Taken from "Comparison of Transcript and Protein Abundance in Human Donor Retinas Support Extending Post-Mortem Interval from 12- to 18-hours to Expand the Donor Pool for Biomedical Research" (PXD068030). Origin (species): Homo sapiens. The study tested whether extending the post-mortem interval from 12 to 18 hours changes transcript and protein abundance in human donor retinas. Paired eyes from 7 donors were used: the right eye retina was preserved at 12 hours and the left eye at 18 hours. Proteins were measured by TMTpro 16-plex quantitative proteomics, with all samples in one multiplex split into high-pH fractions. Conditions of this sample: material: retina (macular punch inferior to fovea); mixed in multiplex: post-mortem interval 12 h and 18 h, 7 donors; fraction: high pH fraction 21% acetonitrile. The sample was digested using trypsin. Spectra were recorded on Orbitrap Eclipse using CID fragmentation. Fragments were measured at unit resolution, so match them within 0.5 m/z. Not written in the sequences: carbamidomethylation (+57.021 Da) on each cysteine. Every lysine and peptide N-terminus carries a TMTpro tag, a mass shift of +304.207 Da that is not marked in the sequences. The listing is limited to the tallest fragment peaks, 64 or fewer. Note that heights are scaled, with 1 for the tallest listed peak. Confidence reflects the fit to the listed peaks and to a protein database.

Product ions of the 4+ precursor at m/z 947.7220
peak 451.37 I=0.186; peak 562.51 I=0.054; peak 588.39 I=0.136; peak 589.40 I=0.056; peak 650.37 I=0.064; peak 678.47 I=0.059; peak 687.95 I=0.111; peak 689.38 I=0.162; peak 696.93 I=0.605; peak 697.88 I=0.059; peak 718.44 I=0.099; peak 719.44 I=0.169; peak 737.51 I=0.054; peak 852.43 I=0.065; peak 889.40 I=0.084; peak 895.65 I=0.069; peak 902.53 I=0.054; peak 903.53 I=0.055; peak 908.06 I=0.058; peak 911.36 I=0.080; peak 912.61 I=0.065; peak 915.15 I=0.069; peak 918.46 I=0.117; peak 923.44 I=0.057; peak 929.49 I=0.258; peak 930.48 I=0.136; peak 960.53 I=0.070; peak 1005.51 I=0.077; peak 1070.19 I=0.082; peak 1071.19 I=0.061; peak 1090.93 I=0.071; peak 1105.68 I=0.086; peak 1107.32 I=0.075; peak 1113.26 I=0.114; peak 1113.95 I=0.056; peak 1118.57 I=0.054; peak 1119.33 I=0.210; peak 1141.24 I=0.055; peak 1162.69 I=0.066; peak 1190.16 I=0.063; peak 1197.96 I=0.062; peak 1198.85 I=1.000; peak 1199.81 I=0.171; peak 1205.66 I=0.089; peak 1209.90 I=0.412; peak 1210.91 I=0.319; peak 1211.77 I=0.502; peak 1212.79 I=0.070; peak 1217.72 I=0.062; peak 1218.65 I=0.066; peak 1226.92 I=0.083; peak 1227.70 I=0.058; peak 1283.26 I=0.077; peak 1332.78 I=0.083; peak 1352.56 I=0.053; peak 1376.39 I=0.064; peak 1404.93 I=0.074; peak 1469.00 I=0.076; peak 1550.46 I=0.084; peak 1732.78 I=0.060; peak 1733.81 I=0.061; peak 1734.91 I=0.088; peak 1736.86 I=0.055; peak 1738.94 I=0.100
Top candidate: EESSGEGSGVEILANRPYTDGPGGSGQYTHK
Chance of being right: 99%
Alternative assignments: nothing close
Chemical formula: C149[13C]14H253N41[15N]4O58; Precursor mass error: +0.2 ppm; Intensity explained: 51%; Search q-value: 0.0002; Taxon: Homo sapiens; Precursor neutral mass: 3786.859 Da; Order not fixed by the main ion series: E2-S3, S4-E6, G7-V10, N15-R16, P17-T19, P22-S25, G26-Q27
Ion assignments:
y1	451.37
y2	588.39
y3	689.38
y4	852.43
y11++	696.93
y17++	1070.19
y18++	1105.68
y21++	1283.26
y30+++	1119.33
b3	650.37
b6	923.44
b11	1352.56
b16++	960.53
b19++	1141.24
b20++	1198.85
b21++	1226.92
b25++	1376.39
b27++	1469.00
b28++	1550.46
y20-H2O++	1209.90
b4-H2O	719.44
b10-H2O	1205.66
b24++ or y22++	1332.78
y2 iso1	589.40